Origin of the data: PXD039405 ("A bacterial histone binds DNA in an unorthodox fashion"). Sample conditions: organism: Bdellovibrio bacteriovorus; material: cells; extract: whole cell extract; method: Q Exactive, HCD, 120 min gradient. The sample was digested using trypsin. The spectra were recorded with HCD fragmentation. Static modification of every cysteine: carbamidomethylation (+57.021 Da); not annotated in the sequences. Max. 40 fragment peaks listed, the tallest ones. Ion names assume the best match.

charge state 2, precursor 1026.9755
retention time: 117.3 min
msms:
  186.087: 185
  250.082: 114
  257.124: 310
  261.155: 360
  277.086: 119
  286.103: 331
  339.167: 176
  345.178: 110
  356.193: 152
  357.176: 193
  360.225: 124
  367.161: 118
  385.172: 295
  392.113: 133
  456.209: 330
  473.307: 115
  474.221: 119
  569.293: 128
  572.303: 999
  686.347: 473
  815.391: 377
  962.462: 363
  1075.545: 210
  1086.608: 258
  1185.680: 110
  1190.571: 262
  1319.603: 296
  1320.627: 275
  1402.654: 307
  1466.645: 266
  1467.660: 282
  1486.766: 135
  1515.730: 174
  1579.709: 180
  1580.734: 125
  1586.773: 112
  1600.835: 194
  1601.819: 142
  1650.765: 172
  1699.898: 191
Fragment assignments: 261.155 [y2] | 360.225 [y3] | 572.303 [y5] | 686.347 [y6] | 815.391 [y7] | 962.462 [y8] | 1075.545 [y9] | 1190.571 [y10] | 1319.603 [y11] | 1466.645 [y12] | 1650.765 [y14] | 474.221 [b5] | 1402.654 [y12-CH4SO] | 1515.730 [y13-CH4SO] | 1586.773 [y14-CH4SO] | 286.103 [b3-H2O] | 385.172 [b4-H2O] | 456.209 [b5-H2O] | 569.293 [b6-H2O] | 277.086 [internal M[Oxidation]E] | 345.178 [internal SSVA] | 392.113 [internal M[Oxidation]ED] | 1467.660 [y12 isotope]
Best candidate: ESSVALM[Oxidation]EDLFENPDVNK - 99%
Modified residues: oxidation on M7
Elemental formula: C87H137N21O34S
Intensity explained: 68%